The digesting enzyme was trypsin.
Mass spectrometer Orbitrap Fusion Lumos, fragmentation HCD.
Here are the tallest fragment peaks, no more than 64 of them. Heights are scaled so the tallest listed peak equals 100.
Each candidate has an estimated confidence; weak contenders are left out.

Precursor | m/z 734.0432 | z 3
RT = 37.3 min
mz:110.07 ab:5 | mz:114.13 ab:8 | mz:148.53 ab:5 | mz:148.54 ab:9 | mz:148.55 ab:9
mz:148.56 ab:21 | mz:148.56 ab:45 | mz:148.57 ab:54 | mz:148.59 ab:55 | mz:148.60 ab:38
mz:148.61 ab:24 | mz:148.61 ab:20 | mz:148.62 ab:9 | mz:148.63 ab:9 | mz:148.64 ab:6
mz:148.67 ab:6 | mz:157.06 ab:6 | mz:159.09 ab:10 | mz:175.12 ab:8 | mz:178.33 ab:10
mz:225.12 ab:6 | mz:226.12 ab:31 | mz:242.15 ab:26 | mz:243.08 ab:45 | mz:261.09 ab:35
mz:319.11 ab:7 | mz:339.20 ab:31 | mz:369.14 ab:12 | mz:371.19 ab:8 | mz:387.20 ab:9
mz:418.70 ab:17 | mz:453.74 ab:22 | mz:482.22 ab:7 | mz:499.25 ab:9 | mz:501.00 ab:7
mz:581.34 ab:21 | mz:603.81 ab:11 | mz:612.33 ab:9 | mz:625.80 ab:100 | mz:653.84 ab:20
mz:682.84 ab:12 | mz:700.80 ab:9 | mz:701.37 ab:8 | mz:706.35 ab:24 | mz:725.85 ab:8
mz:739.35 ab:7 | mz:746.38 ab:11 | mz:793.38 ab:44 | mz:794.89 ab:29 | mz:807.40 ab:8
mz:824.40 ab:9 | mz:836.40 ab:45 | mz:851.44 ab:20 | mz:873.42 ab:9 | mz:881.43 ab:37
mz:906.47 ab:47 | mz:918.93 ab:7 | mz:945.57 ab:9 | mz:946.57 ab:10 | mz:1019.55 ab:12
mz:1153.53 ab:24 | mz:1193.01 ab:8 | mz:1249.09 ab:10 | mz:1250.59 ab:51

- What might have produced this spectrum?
  LQEGALPQLPPGYPPHSGAN[+0.9840]R
Match confidence: 85%
Next best: none found

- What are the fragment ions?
  175.12  y1
739.35  y7
836.40  y8
418.70  y8^2
1153.53  y11
1250.59  y12
625.80  y12^2
746.38  y14^2
794.89  y15^2
851.44  y16^2
242.15  b2
371.19  b3
499.25  b5
612.33  b6
906.47  y18-18^2
225.12  b2-17
482.22  b5-17
339.20  int(LPQ)
110.07  immonium H

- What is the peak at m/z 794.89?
  The peak at m/z 794.89 is y15^2: the last 15 residues (PQLPPGYPPHSGANR), charge 2+.